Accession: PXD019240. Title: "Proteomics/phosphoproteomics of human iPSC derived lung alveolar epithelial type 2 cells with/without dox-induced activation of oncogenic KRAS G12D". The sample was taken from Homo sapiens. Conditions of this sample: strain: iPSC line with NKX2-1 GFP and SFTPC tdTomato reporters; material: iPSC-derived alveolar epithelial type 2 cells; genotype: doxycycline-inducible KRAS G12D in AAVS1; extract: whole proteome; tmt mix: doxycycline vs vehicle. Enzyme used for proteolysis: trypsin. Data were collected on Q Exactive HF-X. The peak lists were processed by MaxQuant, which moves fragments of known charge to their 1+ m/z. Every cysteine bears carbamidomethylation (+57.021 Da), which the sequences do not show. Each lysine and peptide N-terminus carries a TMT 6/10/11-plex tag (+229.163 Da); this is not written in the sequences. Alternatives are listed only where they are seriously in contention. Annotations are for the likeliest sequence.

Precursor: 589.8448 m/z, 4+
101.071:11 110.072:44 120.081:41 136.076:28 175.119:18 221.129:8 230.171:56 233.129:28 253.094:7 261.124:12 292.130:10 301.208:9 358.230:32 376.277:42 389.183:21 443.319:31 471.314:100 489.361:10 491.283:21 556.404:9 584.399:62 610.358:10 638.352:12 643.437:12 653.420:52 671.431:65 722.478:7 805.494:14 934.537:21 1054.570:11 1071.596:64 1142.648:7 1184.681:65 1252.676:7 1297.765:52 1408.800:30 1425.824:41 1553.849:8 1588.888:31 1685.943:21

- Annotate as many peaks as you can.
  - y1, 175.119
- y4, 805.494
- y5, 934.537
- y6, 1071.596
- y7, 1184.681
- y8, 1297.765
- y9, 1425.824
- y10, 1588.888
- y11, 1685.943
- b1, 301.208
- b2, 358.230
- b3, 471.314
- b4, 584.399
- b5, 671.431
- y6-17, 1054.570
- y9-17, 1408.800
- b5-18, 653.420
- a3, 443.319
- a4, 556.404
- a5, 643.437
- internal-PY-28, 233.129
- internal-PY, 261.124
- internal-YQ, 292.130
- internal-PYQ, 389.183
- Imm-Q, 101.071
- Imm-H, 110.072
- Imm-Y, 136.076
- tag ion, 230.171

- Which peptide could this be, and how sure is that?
  AGLLSPYQILHECLKR
P(correct): 99%

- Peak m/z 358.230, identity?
  m/z 358.230 corresponds to b2, i.e. the first 2 residues (AG), charge 1+.

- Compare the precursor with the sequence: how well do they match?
  The theoretical m/z is 589.8448, which gives an error of -0.1 ppm.